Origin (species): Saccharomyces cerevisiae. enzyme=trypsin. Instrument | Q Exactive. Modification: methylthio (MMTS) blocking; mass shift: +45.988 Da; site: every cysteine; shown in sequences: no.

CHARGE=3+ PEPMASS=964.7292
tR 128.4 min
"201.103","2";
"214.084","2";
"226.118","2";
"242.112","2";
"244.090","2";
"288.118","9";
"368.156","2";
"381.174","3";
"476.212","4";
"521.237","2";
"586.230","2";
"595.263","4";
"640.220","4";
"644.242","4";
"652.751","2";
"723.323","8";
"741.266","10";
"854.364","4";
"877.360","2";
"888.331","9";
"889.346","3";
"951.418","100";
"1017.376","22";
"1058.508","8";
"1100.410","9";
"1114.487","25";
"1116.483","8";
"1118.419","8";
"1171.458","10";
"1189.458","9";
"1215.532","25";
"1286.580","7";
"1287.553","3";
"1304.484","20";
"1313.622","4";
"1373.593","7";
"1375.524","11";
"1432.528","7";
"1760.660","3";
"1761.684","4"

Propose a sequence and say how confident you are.
1) [Acetyl]-SDEEHTFETADAGSSATYPMQCSALR (confidence 0.99)

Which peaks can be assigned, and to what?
[(595.26, "y(5)"), (723.32, "y(6)"), (854.36, "y(7)"), (951.42, "y(8)"), (476.21, "y(8)^2+"), (1114.49, "y(9)"), (1215.53, "y(10)"), (1286.58, "y(11)"), (1373.59, "y(12)"), (640.22, "b(5)"), (741.27, "b(6)"), (888.33, "b(7)"), (1017.38, "b(8)"), (1118.42, "b(9)"), (1189.46, "b(10)"), (1304.48, "b(11)"), (652.75, "b(11)^2+"), (1375.52, "b(12)"), (1432.53, "b(13)"), (1100.41, "b(9)-H2O"), (1171.46, "b(10)-H2O"), (586.23, "b(10)-H2O^2+"), (1760.66, "b(17)-H2O"), (244.09, "internal DAG"), (288.12, "internal TAD"), (368.16, "internal EHT")]

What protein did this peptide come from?
Eukaryotic translation initiation factor 5A-1 (HYP2, P23301), residues 2 to 27.

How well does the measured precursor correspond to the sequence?
Theoretical m/z 964.7301; mass error -0.9 ppm.